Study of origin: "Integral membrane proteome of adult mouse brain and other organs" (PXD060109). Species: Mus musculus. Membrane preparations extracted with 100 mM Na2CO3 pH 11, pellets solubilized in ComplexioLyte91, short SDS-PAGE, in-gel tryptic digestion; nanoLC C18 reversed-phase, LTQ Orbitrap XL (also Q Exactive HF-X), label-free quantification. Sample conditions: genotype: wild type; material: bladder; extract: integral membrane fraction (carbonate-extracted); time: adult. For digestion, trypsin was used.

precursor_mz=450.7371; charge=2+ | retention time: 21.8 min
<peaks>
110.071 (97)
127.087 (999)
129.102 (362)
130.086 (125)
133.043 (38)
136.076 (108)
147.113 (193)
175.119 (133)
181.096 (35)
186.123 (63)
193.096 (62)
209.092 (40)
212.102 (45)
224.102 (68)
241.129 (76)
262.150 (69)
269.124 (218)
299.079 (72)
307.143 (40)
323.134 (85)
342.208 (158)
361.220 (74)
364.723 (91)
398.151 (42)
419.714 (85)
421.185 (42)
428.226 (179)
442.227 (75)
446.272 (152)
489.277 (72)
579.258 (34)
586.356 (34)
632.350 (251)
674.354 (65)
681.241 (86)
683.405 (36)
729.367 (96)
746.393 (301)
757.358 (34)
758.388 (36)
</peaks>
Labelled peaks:
147.113	y1+ +K
446.272	y5+
632.350	y6+ +W
746.393	y7+ +N
269.124	b2+ +(cam)-PN
129.102	y1-H2O+
130.086	y1-NH3+
729.367	y7-NH3+
127.087	a1+
241.129	a2+
442.227	precursor-NH3++
186.123	internal-GK
Potential peptides:
  (cam)-PNWGGGKK (85%)
  another sequence or form (15%)
Mods: carbamidomethylation on the N-terminus
Molecular formula: C40H61N13O11
Calculated monoisotopic mass: 899.4614 Da
Mass error: -1.9 ppm
Intensity explained: 60%
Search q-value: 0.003
Source protein: Cysteine and glycine-rich protein 1 (Csrp1, P97315)
Protein's organism: Mus musculus